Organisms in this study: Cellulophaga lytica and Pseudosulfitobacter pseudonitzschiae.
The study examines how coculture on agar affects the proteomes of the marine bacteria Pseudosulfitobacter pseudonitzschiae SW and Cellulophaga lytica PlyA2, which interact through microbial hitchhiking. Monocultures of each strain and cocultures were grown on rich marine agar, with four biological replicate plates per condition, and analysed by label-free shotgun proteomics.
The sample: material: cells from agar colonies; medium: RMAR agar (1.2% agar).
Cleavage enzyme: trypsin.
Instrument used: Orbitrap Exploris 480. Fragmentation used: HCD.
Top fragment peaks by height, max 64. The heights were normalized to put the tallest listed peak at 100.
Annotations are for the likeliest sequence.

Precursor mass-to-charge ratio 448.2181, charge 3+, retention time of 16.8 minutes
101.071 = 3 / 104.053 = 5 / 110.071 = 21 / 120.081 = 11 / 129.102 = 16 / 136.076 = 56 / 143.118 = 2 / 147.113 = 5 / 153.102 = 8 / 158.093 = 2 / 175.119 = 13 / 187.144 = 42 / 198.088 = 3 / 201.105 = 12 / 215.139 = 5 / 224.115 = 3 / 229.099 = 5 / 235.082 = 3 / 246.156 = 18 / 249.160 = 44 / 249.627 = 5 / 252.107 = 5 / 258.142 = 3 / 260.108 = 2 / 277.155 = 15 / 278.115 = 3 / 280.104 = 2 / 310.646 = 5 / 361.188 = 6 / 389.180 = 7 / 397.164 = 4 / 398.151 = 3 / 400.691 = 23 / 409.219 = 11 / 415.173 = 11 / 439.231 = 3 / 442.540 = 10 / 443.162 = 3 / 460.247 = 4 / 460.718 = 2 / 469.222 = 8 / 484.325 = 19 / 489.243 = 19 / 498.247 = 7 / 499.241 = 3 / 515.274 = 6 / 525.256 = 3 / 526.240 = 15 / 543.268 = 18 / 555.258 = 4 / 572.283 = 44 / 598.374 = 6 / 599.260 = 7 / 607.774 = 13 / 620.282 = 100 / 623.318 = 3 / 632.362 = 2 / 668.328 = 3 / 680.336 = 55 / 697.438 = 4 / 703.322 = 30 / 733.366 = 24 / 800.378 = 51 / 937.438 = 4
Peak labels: y1 +R at 175.119, y3 +SF at 409.219, y4 +Y at 572.283, y5 +M at 703.322, y6 +P at 800.378, y6^2+ at 400.691, y7 +H at 937.438, y7^2+ at 469.222, y8^2+ +N at 526.240, y9^2+ +Y at 607.774, b4 at 543.268, y1-NH3 at 158.093, y4-NH3 at 555.258, y9-NH3^2+ at 599.260, b3-NH3 at 389.180, b4-H2O at 525.256, a4 at 515.274, precursor-NH3^3+ at 442.540, internal PM-CO at 201.105, internal NH-CO at 224.115, internal PM at 229.099, internal NH at 252.107, internal YN at 278.115, internal YNH at 415.173, imm. M at 104.053, imm. H at 110.071, imm. F at 120.081, imm. Y at 136.076
Likeliest peptide: KYNHPMYSFR
Confidence: near certain
Molecular formula: C62H87N17O15S
Calculated monoisotopic mass: 1341.6288 Da
Error: +2.7 ppm
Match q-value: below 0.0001
Source protein: Peptidoglycan hydrolase (Celly_0685, F0RBQ3)
Protein's organism: Cellulophaga lytica
Precursor neutral mass: 1341.632 Da